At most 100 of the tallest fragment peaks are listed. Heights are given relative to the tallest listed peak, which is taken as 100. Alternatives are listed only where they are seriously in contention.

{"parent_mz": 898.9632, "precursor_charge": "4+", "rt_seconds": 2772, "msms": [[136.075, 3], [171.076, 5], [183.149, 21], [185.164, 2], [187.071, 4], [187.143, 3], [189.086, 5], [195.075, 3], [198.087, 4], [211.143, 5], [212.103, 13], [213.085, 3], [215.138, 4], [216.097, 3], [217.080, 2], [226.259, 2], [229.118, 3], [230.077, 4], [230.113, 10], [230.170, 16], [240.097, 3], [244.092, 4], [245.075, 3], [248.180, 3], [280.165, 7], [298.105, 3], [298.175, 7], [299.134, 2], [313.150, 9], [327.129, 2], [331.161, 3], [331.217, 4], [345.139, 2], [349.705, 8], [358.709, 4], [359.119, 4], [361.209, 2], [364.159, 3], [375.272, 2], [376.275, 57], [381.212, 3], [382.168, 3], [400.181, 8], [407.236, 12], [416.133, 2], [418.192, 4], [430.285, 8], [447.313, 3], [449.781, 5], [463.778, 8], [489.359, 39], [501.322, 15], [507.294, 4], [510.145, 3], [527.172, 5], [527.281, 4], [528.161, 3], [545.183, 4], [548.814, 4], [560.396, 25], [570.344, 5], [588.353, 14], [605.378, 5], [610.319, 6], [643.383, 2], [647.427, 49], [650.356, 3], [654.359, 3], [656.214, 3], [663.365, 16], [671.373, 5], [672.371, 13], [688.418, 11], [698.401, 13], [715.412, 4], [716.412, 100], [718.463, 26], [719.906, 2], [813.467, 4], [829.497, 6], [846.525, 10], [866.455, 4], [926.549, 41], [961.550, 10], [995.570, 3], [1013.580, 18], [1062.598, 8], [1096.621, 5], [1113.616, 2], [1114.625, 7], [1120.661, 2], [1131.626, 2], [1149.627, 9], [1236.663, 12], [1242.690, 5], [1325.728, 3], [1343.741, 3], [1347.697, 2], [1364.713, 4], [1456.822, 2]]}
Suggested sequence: [TMT6plex]-TVASQPISTQTLVEGENDEQSSTDQASAIK[TMT6plex]
Confidence: 99%
Elemental formula: C144[13C]8H252N38[15N]2O59; Theoretical neutral mass: 3591.8157 Da; Bond coverage: 23 of 29; Organism: Homo sapiens; Residues the ladder does not order: V13-E19
Marked peaks: 171.076 is int. ST-H2O | 183.149 is int. PI-CO | 187.071 is int. EG | 187.143 is int. TL-CO | 189.086 is int. ST | 198.087 is int. SQ-H2O | 211.143 is int. PI | 212.103 is int. TQ-H2O | 215.138 is int. TL | 216.097 is int. SQ | 217.080 is int. TD | 229.118 is int. VE | 230.077 is int. ND | 230.113 is int. TQ | 230.170 is tag ion | 244.092 is int. EN | 245.075 is int. DE | 280.165 is int. PIS-H2O | 298.175 is int. PIS | 313.150 is int. SQP | 327.129 is int. EQS-H2O | 331.161 is int. TQT | 331.217 is b1 | 345.139 is int. EQS | 359.119 is int. END | 376.275 is y1 | 418.192 is int. STQT | 430.285 is b2 | 489.359 is y2 | 501.322 is b3 | 527.281 is int. PISTQ | 560.396 is y3 | 570.344 is b4-H2O | 588.353 is b4 | 610.319 is y10-NH3(2+) | 647.427 is y4 | 688.418 is a5 | 698.401 is b5-H2O | 716.412 is b5 | 718.463 is y5 | 813.467 is b6 | 829.497 is y6-NH3 | 846.525 is y6 | 926.549 is b7 | 961.550 is y7 | 995.570 is b8-H2O | 1013.580 is b8 | 1062.598 is y8 | 1096.621 is b9-H2O | 1114.625 is b9 | 1131.626 is y9-H2O | 1149.627 is y9 | 1236.663 is y10 | 1242.690 is b10 | 1325.728 is b11-H2O | 1343.741 is b11 | 1347.697 is y11-NH3 | 1364.713 is y11 | 1456.822 is b12

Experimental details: Sample source (organism): Homo sapiens. The sample: strain: SaOS-2; material: osteosarcoma cells; tmt mix: MST4 overexpression and empty vector control, three replicates each. Digest: trypsin. Precursors were fragmented using HCD; instrument: Orbitrap Fusion.